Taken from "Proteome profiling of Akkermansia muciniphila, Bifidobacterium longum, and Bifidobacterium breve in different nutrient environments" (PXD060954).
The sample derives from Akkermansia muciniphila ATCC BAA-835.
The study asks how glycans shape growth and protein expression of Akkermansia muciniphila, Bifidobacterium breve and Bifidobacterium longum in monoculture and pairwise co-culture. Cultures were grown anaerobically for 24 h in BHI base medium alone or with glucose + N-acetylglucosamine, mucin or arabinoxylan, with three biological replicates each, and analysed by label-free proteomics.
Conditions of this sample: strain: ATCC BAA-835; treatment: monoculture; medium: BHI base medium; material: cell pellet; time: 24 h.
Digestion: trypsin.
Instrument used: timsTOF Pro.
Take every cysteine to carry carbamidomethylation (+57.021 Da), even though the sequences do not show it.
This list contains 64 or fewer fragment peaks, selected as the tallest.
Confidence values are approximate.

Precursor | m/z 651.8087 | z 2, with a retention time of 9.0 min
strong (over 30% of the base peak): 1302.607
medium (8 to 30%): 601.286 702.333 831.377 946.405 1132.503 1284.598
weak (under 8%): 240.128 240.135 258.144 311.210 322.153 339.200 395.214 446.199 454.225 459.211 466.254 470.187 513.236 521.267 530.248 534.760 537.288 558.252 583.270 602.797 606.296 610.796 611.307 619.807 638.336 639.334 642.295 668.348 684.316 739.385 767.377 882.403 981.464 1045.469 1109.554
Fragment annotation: 322.153 y2 +M[Oxidation]R; 459.211 y3 +H; 530.248 y4 +A; 831.377 y7 +ETA; 946.405 y8 +D; 1045.469 y9 +V; 1132.503 y10 +S; 258.144 b3 +GLS; 601.286 b6 +VDE; 702.333 b7 +T; 981.464 b10 +AAH; 395.214 y3-CH4SO; 466.254 y4-CH4SO; 537.288 y5-CH4SO; 638.336 y6-CH4SO; 767.377 y7-CH4SO; 882.403 y8-CH4SO; 558.252 y10-NH3^2; 240.135 b3-H2O; 339.200 b4-H2O; 454.225 b5-H2O; 583.270 b6-H2O; 684.316 b7-H2O; 619.807 precursor-CH4SO^2; 1302.607 precursor
Peptide matches:
1. GLSVDETAAHM[Oxidation]R (99%)
Chemical formula: C52H87N17O20S; Matched intensity: 88%; From protein: Methylmalonyl-CoA mutase (Amuc_1984, B2UNS9); Residues: 261-272; Neutral mass: 1301.603 Da